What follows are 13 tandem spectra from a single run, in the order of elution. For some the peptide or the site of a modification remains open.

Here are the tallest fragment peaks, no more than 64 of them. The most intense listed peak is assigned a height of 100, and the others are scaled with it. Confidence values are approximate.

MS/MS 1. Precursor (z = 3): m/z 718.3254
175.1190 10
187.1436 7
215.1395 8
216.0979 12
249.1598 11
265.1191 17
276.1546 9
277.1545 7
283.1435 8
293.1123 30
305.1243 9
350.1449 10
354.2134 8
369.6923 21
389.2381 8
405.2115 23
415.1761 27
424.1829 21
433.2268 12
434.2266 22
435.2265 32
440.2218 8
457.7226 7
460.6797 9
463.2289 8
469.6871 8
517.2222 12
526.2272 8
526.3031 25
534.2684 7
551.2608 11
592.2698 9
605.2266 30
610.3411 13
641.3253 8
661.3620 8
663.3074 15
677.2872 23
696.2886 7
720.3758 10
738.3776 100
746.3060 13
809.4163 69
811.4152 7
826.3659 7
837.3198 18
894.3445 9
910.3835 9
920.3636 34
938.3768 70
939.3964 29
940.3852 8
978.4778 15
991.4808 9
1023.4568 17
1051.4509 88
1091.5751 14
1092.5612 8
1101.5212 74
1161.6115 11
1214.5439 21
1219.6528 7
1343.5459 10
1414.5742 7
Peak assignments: 276.1546 [y2]; 389.2381 [y3]; 526.3031 [y4]; 641.3253 [y5]; 738.3776 [y6]; 369.6923 [y6++]; 809.4163 [y7]; 405.2115 [y7++]; 1101.5212 [y9]; 551.2608 [y9++]; 677.2872 [b5]; 837.3198 [b6]; 938.3768 [b7]; 469.6871 [b7++]; 1051.4509 [b8]; 526.2272 [b8++]; 1343.5459 [b10]; 1414.5742 [b11]; 720.3758 [y6-H2O]; 920.3636 [b7-H2O]; 460.6797 [b7-H2O++]; 517.2222 [b8-H2O++]; 1023.4568 [a8]; 187.1436 [internal-TL-CO]; 215.1395 [internal-TL]; 249.1598 [internal-LY-CO]; 265.1191 [internal-YE-CO]; 277.1545 [internal-LY]; 293.1123 [internal-YE]; 350.1449 [internal-PDH]; 463.2289 [internal-PDHL]; 592.2698 [internal-PDHLE]
Suggested sequence: ERFEDC[Carbamidomethyl]TLYEAPDHLEK isolated at M+1
Reliability: 98%
Modifications: carbamidomethylation on C6; Intensity explained: 64%; Cleavages seen: 10 of 16; Protein match: NADH dehydrogenase [ubiquinone] 1 beta subcomplex subunit 10 (PSYICH_LOCUS9742, A0A9P0D1Q4); Order not shown by the fragments: E1-D5, Y9-E10, E16-K17

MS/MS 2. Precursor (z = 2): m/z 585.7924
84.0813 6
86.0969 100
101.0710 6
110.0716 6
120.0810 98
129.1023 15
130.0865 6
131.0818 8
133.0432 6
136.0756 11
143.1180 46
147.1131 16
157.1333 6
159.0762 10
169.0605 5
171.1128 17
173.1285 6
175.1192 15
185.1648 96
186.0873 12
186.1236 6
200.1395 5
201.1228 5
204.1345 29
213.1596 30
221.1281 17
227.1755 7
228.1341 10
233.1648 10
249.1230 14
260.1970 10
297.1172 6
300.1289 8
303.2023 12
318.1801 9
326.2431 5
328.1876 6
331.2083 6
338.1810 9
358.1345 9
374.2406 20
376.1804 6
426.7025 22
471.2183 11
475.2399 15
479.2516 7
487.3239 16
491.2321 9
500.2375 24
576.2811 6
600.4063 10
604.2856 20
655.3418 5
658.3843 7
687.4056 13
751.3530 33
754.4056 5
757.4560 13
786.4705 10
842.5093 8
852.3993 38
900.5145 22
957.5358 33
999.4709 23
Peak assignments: 175.1192 [y1]; 338.1810 [y2]; 475.2399 [y3]; 604.2856 [y4]; 751.3530 [y5]; 376.1804 [y5++]; 852.3993 [y6]; 426.7025 [y6++]; 999.4709 [y7]; 500.2375 [y7++]; 171.1128 [b2]; 318.1801 [b3]; 491.2321 [y7-H2O++]; 143.1180 [a2]; 576.2811 [precursor-H2O++]; 221.1281 [internal-FT-CO]; 249.1230 [internal-FT]; 86.0969 [L/I immonium]; 110.0716 [H immonium]; 120.0810 [F immonium]; 136.0756 [Y immonium]
Suggested sequence: GLFTFEHYR isolated at M+1
Reliability: 99%
Modifications: none; Intensity explained: 50%; Cleavages seen: 7 of 8; Protein match: Glucosidase II subunit alpha (PSYICH_LOCUS15423, A0A9P0GMK9); Order not shown by the fragments: G1-L2

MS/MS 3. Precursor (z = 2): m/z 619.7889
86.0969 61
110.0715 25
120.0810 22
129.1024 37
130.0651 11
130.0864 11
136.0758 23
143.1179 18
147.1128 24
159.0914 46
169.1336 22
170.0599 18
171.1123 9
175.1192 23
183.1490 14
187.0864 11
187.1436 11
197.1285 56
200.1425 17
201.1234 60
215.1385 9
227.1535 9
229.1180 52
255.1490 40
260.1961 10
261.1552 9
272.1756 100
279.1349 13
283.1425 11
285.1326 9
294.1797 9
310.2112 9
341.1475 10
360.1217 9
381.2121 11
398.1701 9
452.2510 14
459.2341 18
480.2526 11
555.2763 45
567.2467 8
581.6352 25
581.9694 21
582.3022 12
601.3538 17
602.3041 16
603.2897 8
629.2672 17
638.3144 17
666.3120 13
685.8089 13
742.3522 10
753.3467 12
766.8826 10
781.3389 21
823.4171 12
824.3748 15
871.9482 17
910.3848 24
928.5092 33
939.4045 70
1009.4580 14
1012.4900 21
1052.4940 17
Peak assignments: 175.1192 [y1]; 480.2526 [y4]; 781.3389 [y7]; 910.3848 [y8]; 1009.4580 [y9]; 229.1180 [b2]; 201.1234 [a2]; 86.0969 [L/I immonium]; 120.0810 [F immonium]
Suggested sequence: DIVEADDFSAR isolated at M+1
Reliability: 75%

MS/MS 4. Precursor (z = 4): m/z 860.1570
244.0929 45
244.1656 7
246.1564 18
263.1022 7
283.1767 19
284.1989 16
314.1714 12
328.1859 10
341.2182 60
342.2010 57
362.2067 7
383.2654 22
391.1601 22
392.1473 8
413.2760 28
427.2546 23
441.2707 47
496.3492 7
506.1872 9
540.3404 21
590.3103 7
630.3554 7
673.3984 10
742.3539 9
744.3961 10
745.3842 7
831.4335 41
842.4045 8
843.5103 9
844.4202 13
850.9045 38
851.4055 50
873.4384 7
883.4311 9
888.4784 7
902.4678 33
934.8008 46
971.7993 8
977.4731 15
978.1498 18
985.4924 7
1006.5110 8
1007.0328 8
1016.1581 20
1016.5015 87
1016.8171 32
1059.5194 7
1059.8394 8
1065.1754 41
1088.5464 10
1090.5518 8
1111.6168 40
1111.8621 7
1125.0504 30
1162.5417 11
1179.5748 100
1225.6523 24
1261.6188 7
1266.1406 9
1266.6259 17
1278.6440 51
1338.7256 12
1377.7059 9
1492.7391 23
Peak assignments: 244.1656 [y2]; 341.2182 [y3]; 985.4924 [y8]; 883.4311 [y14++]; 1125.0504 [y19++]; 1266.1406 [y22++]; 844.4202 [y22+++]; 873.4384 [y23+++]; 934.8008 [y25+++]; 1016.1581 [y27+++]; 1065.1754 [y28+++]; 244.0929 [b2]; 391.1601 [b3]; 506.1872 [b4]; 283.1767 [internal-PGK]; 328.1859 [internal-VDL]; 392.1473 [internal-EFD]; 1016.5015 [y27+++ iso1]
Suggested sequence: NEFDEPSSPGKPAVTDWDKDHVDLEWTPPK isolated at M+1
Reliability: 90%
Modifications: none; Intensity explained: 33%; Cleavages seen: 11 of 29; Protein match: non-specific serine/threonine protein kinase (PSYICH_LOCUS4557, A0A9P0CR31); Order not shown by the fragments: N1-E2, P6-S7, P9-K11, P12-D16, W17-V22, D23-T27, P29-K30

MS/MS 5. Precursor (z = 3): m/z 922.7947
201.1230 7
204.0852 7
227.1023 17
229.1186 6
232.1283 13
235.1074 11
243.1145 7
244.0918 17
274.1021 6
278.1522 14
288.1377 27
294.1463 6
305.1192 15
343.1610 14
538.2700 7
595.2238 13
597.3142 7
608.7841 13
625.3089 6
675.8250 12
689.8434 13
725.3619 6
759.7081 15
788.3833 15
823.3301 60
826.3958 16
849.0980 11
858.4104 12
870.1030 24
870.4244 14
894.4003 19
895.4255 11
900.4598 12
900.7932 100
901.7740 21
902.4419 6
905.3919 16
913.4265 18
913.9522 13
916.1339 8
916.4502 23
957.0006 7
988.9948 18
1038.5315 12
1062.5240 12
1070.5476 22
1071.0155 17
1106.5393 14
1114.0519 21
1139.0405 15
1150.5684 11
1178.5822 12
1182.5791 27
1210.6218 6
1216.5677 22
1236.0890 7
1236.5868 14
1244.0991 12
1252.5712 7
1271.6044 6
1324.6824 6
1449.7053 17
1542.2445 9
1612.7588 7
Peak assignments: 278.1522 [y2]; 538.2700 [y4]; 1252.5712 [y10]; 988.9948 [y17++]; 1139.0405 [y19++]; 1182.5791 [y20++]; 288.1377 [b3]; 625.3089 [b6]; 788.3833 [b7]; 913.9522 [b17++]; 1114.0519 [b20++]; 1244.0991 [b22++]; 1150.5684 [y20-CH4SO++]; 597.3142 [a6]; 916.1339 [precursor-H2O+++]; 916.4502 [precursor-NH3+++]
Suggested sequence: GVMLSHYNLVAN[Deamidated]LVQGEREDLM[Oxidation]MK isolated at M+2
Reliability: 45%
Runners-up: GVMLSHYN[Deamidated]LVANLVQGEREDLM[Oxidation]MK isolated at M+2, probability 20%

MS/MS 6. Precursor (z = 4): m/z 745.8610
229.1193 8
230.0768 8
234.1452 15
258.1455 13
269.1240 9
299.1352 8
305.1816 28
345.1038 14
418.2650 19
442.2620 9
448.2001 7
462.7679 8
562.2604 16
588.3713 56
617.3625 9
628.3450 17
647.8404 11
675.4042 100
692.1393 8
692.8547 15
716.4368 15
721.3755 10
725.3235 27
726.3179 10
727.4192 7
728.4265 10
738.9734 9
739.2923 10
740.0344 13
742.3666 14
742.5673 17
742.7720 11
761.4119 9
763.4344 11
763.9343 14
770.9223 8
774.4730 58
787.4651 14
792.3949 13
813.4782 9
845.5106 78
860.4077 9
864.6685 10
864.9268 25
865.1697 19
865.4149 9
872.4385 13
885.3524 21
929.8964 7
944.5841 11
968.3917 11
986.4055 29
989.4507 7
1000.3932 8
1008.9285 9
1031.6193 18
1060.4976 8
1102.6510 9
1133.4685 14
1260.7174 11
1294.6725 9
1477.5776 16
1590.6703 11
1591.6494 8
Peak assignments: 234.1452 [y2]; 305.1816 [y3]; 418.2650 [y4]; 588.3713 [y6]; 675.4042 [y7]; 774.4730 [y8]; 845.5106 [y9]; 944.5841 [y10]; 1031.6193 [y11]; 1102.6510 [y12]; 1260.7174 [y14]; 562.2604 [b4]; 725.3235 [b5]; 885.3524 [b6]; 986.4055 [b7]; 1133.4685 [b8]; 1477.5776 [b11]; 739.2923 [b11++]; 1590.6703 [b12]; 968.3917 [b7-H2O]; 929.8964 [b15-H2O++]; 1008.9285 [b17-H2O++]; 229.1193 [internal-DI]; 230.0768 [internal-ND]; 258.1455 [internal-ASV]; 345.1038 [internal-NDD]
Suggested sequence: FREEYC[Carbamidomethyl]TFNDDIQGTASVAVSGLLASK isolated at M+2
Reliability: 98%
Modifications: carbamidomethylation on C6; Intensity explained: 60%; Cleavages seen: 18 of 26; Protein match: Malic enzyme (PSYICH_LOCUS2611, A0A9P0CCI7); Order not shown by the fragments: F1-E4, N9-D11, G14-T15, G22-L23, S26-K27

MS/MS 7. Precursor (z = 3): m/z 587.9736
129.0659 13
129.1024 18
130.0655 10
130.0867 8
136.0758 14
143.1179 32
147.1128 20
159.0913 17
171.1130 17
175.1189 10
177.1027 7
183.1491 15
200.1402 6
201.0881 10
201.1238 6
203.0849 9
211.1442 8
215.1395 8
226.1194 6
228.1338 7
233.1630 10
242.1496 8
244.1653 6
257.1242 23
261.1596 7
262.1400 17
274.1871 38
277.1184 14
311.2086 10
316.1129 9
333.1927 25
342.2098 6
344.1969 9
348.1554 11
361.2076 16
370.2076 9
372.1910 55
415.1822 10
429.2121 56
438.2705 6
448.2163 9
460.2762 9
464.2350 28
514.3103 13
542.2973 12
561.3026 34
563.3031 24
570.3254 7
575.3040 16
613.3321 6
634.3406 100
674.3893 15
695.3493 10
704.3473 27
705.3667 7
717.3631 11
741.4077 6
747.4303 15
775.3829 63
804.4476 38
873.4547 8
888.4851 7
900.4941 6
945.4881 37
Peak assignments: 147.1128 [y1]; 262.1400 [y2]; 361.2076 [y3]; 460.2762 [y4]; 575.3040 [y5]; 704.3473 [y6]; 775.3829 [y7]; 945.4881 [y9]; 129.0659 [b2]; 257.1242 [b3]; 370.2076 [b4]; 717.3631 [b7]; 873.4547 [b9]; 129.1024 [y1-H2O]; 130.0867 [y1-NH3]; 228.1338 [internal-AVG]; 242.1496 [internal-GLA]; 316.1129 [internal-AED]; 348.1554 [internal-FEA]; 415.1822 [internal-AEDV]
Suggested sequence: GAQIFEAVGLAEDVVDK isolated at M+1
Reliability: 99%
Modifications: none; Intensity explained: 31%; Cleavages seen: 13 of 16; Protein match: Glutamate synthase [NADH] (PSYICH_LOCUS5645, A0A9P0GCQ0); Order not shown by the fragments: G1-A2, F5-A7

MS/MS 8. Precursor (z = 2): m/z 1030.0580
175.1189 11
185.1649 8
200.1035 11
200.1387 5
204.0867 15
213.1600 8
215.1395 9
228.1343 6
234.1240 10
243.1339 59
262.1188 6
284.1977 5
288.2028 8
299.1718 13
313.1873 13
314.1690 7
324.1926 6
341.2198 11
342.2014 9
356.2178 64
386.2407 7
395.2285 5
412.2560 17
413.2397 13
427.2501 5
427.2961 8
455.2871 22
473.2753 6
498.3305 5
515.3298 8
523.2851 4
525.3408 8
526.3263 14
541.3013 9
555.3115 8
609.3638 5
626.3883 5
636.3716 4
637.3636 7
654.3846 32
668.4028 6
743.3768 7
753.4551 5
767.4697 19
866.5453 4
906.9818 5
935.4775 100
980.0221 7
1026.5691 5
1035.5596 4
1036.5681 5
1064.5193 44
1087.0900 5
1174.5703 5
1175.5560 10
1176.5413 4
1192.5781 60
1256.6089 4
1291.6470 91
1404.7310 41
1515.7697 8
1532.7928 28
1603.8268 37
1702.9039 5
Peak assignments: 175.1189 [y1]; 288.2028 [y2]; 515.3298 [y4]; 935.4775 [y7]; 1064.5193 [y8]; 1192.5781 [y9]; 1291.6470 [y10]; 1404.7310 [y11]; 1532.7928 [y12]; 1603.8268 [y13]; 1702.9039 [y14]; 243.1339 [b2]; 356.2178 [b3]; 455.2871 [b4]; 526.3263 [b5]; 654.3846 [b6]; 767.4697 [b7]; 1174.5703 [y9-H2O]; 1175.5560 [y9-NH3]; 1515.7697 [y12-NH3]; 636.3716 [b6-H2O]; 215.1395 [a2]; 498.3305 [a5]; 626.3883 [a6]; 185.1649 [internal-LV-CO]; 200.1035 [internal-AQ]; 200.1387 [internal-VQ-CO]; 213.1600 [internal-LV]; 228.1343 [internal-VQ]; 284.1977 [internal-LVA]; 299.1718 [internal-VAQ]; 313.1873 [internal-AQI]; 324.1926 [internal-ELV-H2O]; 341.2198 [internal-QIV]; 342.2014 [internal-ELV]; 412.2560 [internal-LVAQ]; 413.2397 [internal-ELVA]
Suggested sequence: LELVAQIVQEPC[Carbamidomethyl]YNILR isolated at M+1
Reliability: 99%
Modifications: carbamidomethylation on C12; Intensity explained: 83%; Cleavages seen: 12 of 16; Protein match: Insulin-degrading enzyme (PSYICH_LOCUS4806, A0A9P0CLR2); Order not shown by the fragments: L1-E2, P11-Y13, N14-I15

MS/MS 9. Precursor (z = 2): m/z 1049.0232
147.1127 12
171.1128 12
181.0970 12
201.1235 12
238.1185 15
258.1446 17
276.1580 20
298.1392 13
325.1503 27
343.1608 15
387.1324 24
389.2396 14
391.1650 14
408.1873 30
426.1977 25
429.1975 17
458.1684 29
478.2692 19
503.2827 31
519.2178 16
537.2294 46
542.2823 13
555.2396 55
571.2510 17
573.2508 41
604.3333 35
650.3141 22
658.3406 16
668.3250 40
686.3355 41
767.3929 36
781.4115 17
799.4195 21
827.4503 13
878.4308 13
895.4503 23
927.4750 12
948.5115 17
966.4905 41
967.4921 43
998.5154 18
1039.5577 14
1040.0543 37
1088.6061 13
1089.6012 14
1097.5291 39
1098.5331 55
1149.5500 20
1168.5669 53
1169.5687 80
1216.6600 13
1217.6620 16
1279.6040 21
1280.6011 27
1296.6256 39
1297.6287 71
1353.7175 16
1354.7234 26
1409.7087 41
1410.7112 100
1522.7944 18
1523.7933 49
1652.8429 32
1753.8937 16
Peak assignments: 147.1127 [y1]; 276.1580 [y2]; 389.2396 [y3]; 503.2827 [y4]; 604.3333 [y5]; 767.3929 [y6]; 895.4503 [y7]; 966.4905 [y8]; 1097.5291 [y9]; 1168.5669 [y10]; 1296.6256 [y11]; 1409.7087 [y12]; 1522.7944 [y13]; 343.1608 [b4]; 573.2508 [b6]; 686.3355 [b7]; 799.4195 [b8]; 927.4750 [b9]; 998.5154 [b10]; 258.1446 [y2-H2O]; 878.4308 [y7-NH3]; 1279.6040 [y11-NH3]; 325.1503 [b4-H2O]; 426.1977 [b5-H2O]; 555.2396 [b6-H2O]; 668.3250 [b7-H2O]; 781.4115 [b8-H2O]; 658.3406 [a7]; 429.1975 [internal-PTTE]; 542.2823 [internal-PTTEI]; 967.4921 [y8 iso1]; 1098.5331 [y9 iso1]; 1169.5687 [y10 iso1]; 1280.6011 [y11-NH3 iso1]; 1297.6287 [y11 iso1]; 1410.7112 [y12 iso1]; 1523.7933 [y13 iso1]
Suggested sequence: SGPTTEILQAMAQYTNIEK isolated at M+2
Reliability: 99%
Modifications: none; Intensity explained: 70%; Cleavages seen: 14 of 18; Protein match: Vitellogenin (PSYICH_LOCUS4159, A0A9P0GA57); Order not shown by the fragments: S1-T4, T5-E6

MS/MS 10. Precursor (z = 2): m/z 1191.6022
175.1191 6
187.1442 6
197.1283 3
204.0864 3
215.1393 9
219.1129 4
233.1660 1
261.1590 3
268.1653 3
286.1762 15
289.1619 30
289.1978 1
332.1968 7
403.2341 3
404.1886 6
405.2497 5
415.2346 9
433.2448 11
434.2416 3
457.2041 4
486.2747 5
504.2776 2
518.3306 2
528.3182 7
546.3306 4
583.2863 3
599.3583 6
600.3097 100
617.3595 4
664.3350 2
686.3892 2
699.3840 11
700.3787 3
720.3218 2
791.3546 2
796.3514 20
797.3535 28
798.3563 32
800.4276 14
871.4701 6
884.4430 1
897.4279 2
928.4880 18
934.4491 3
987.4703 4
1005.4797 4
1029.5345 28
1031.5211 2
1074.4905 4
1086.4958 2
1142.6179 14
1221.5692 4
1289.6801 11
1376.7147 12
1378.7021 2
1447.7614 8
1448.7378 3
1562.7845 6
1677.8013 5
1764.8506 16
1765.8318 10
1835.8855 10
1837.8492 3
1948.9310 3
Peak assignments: 175.1191 [y1]; 289.1619 [y3]; 404.1886 [y4]; 600.3097 [y6]; 699.3840 [y7]; 800.4276 [y8]; 871.4701 [y9]; 928.4880 [y10]; 1029.5345 [y11]; 1142.6179 [y12]; 1289.6801 [y13]; 1376.7147 [y14]; 1447.7614 [y15]; 1562.7845 [y16]; 1677.8013 [y17]; 1764.8506 [y18]; 1835.8855 [y19]; 1948.9310 [y20]; 215.1393 [b2]; 286.1762 [b3]; 433.2448 [b4]; 546.3306 [b5]; 617.3595 [b6]; 934.4491 [b9]; 1005.4797 [b10]; 583.2863 [y6-NH3]; 197.1283 [b2-H2O]; 268.1653 [b3-H2O]; 415.2346 [b4-H2O]; 528.3182 [b5-H2O]; 599.3583 [b6-H2O]; 686.3892 [b7-H2O]; 987.4703 [b10-H2O]; 1221.5692 [b12-H2O]; 187.1442 [a2]; 405.2497 [a4]; 518.3306 [a5]; 219.1129 [internal-AF]; 233.1660 [internal-FL-CO]; 261.1590 [internal-FL]; 332.1968 [internal-IAF]; 403.2341 [internal-AFLA]
Suggested sequence: TIAFLASDDASFITGATVPVDGGR isolated at M+1
Reliability: 99%
Modifications: none; Intensity explained: 75%; Cleavages seen: 20 of 23; Protein match: Ketoreductase domain-containing protein (PSYICH_LOCUS14871, A0A9P0GHW1); Order not shown by the fragments: T1-I2, P19-V20

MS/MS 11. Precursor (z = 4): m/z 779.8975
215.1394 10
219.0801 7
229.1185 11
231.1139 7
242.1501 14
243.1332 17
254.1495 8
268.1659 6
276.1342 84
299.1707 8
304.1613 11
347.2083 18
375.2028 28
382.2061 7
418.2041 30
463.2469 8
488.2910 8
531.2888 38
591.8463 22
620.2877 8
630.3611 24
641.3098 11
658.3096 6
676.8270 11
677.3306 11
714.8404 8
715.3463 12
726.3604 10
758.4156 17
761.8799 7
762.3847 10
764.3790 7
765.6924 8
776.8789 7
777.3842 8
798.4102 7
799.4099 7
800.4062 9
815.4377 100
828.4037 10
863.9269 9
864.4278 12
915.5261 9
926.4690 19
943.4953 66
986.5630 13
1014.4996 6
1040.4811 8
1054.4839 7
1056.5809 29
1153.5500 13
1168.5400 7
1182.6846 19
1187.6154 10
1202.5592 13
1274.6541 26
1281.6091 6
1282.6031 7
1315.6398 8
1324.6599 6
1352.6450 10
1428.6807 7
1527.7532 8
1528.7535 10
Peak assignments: 304.1613 [y2]; 418.2041 [y3]; 531.2888 [y4]; 630.3611 [y5]; 758.4156 [y6]; 815.4377 [y7]; 943.4953 [y8]; 1056.5809 [y9]; 1187.6154 [y10]; 1274.6541 [y11]; 276.1342 [b3]; 375.2028 [b4]; 488.2910 [b5]; 1428.6807 [b13]; 714.8404 [b13++]; 1527.7532 [b14]; 764.3790 [b14++]; 828.4037 [b15++]; 863.9269 [b16++]; 798.4102 [y7-NH3]; 926.4690 [y8-NH3]; 463.2469 [y8-H2O++]; 762.3847 [b7-H2O]; 347.2083 [a4]; 215.1394 [internal-IE-CO]; 219.0801 [internal-SM]; 229.1185 [internal-VE]; 242.1501 [internal-LQ]; 243.1332 [internal-IE]; 299.1707 [internal-AVQ]; 715.3463 [b13++ iso1]; 799.4099 [y7-NH3 iso1]; 800.4062 [y7-NH3 iso2]; 864.4278 [b16++ iso1]; 1528.7535 [b14 iso1]
Suggested sequence: GFAVIEYDHPVEAVQAISMLQGQVLNER isolated at M+3
Reliability: 95%
Modifications: none; Intensity explained: 72%; Cleavages seen: 17 of 27; Protein match: RRM domain-containing protein (PSYICH_LOCUS10482, A0A9P0D3M1); Order not shown by the fragments: G1-A3, E6-A13, E27-R28

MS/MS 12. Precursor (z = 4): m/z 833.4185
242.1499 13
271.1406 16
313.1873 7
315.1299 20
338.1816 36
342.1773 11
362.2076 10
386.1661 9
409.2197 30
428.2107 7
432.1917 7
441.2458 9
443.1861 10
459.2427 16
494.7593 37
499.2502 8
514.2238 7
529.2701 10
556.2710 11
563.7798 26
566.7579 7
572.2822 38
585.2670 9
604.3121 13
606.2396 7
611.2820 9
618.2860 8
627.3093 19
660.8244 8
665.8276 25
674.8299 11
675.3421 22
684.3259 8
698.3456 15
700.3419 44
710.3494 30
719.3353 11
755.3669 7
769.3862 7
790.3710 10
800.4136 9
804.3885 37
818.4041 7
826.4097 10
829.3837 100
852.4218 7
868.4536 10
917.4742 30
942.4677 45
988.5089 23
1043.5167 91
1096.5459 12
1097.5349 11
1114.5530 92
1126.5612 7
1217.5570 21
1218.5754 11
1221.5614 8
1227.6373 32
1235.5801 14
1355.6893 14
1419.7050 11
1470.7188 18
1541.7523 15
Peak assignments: 338.1816 [y2]; 409.2197 [y3]; 572.2822 [y4]; 700.3419 [y5]; 829.3837 [y6]; 942.4677 [y7]; 1043.5167 [y8]; 1114.5530 [y9]; 1227.6373 [y10]; 1355.6893 [y11]; 1470.7188 [y12]; 1541.7523 [y13]; 362.2076 [b3]; 604.3121 [b7]; 675.3421 [b8]; 804.3885 [b9]; 917.4742 [b10]; 988.5089 [b11]; 1235.5801 [b13]; 1419.7050 [b15]; 1096.5459 [y9-H2O]; 1097.5349 [y9-NH3]; 826.4097 [y14-H2O++]; 1217.5570 [b13-H2O]; 242.1499 [internal-QL]; 271.1406 [internal-AAQ]; 313.1873 [internal-QLA]; 315.1299 [internal-QAD]; 342.1773 [internal-AAQA]; 386.1661 [internal-AQAD]; 428.2107 [internal-ADQL]; 432.1917 [internal-IAC[Carbamidomethyl]S]; 443.1861 [internal-QADQ]
Suggested sequence: VVYGGGAAEIAC[Carbamidomethyl]SLAVAAQADQLATLEQYAYR isolated at M+1
Reliability: 99%
Modifications: carbamidomethylation on C12; Intensity explained: 70%; Cleavages seen: 20 of 31; Protein match: T-complex protein 1 subunit epsilon (PSYICH_LOCUS14974, A0A9P0GH00); Order not shown by the fragments: V1-Y3, G4-A7, C12-S13, L14-A15, V16-Q19, Y31-R32

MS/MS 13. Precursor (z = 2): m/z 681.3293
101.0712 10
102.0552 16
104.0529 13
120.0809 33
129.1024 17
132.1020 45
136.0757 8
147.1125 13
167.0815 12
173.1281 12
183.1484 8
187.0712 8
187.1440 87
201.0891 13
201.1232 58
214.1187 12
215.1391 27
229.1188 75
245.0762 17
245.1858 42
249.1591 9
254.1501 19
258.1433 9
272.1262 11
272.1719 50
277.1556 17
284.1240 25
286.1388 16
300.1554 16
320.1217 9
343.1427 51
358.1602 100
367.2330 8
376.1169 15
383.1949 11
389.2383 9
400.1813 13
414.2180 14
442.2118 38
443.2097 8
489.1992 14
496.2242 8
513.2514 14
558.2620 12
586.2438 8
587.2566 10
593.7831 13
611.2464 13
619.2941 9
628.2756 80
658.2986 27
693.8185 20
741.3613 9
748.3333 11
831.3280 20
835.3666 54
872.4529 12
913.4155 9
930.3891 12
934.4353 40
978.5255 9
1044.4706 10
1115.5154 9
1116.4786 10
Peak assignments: 132.1020 [y1]; 245.1858 [y2]; 872.4529 [y8]; 229.1188 [b2]; 358.1602 [b3]; 489.1992 [b4]; 586.2438 [b5]; 831.3280 [b7]; 930.3891 [b8]; 1116.4786 [b10]; 1115.5154 [y10-NH3]; 201.1232 [a2]; 558.2620 [a5]; 286.1388 [internal-VAD]; 300.1554 [internal-ADL]; 343.1427 [internal-PMN]; 376.1169 [internal-DEM]; 400.1813 [internal-NVAD]; 442.2118 [internal-PMNV]; 513.2514 [internal-PMNVA]; 628.2756 [internal-PMNVAD]; 102.0552 [E immonium]; 104.0529 [M immonium]
Suggested sequence: IDEMPMNVADLI isolated at M+1
Reliability: 99%
Modifications: none; Intensity explained: 49%; Cleavages seen: 8 of 11; Order not shown by the fragments: I1-D2, M6-N7, A9-D10

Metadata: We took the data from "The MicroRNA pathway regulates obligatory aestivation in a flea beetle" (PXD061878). Taxon: Psylliodes chrysocephalus. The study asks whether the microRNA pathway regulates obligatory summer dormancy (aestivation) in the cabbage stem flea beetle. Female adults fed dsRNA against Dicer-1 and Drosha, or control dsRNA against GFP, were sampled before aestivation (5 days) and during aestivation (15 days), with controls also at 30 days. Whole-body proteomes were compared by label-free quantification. Sample conditions: material: whole body, adult females (pool of 4). Proteins were proteolysed with trypsin. Instrument: Q Exactive; fragmentation: HCD.